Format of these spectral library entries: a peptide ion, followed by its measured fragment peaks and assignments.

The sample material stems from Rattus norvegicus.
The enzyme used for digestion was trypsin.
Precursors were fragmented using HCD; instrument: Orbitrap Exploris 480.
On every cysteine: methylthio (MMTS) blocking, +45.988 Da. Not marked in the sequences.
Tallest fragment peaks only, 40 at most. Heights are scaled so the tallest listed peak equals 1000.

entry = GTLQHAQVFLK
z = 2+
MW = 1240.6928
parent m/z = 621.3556
m/z,intensidad,asignación
110.071,141,imm. H
120.081,451,imm. F
129.102,416,y(1)-H2O
130.086,313,y(1)-NH3
147.113,825,y(1)
159.076,119,b(2)
242.149,220,int. LQ
254.150,417,b(3)-H2O
260.197,467,y(2)
289.187,181,
407.265,300,y(3)
418.225,117,b(8)++
421.748,318,y(7)++
436.230,107,int. HAQV
476.770,188,
477.267,360,y(8)-NH3++
485.775,104,y(8)++
492.258,100,
506.336,116,y(4)
509.285,145,a(5)
537.277,220,b(5)
542.319,254,y(9)++
592.843,100,y(10)++
603.844,136,
608.315,199,b(6)
612.350,498,precursor-H2O++
612.845,514,precursor-NH3++
634.393,197,y(5)
705.429,582,y(6)
736.372,319,b(7)
807.439,100,
824.455,99,
835.440,600,b(8)
842.487,1000,y(7)
953.526,141,y(8)-NH3
965.488,101,b(9)-NH3
970.544,277,y(8)
982.510,551,b(9)
1083.633,94,y(9)
1095.589,182,b(10)
Estimated confidence: firm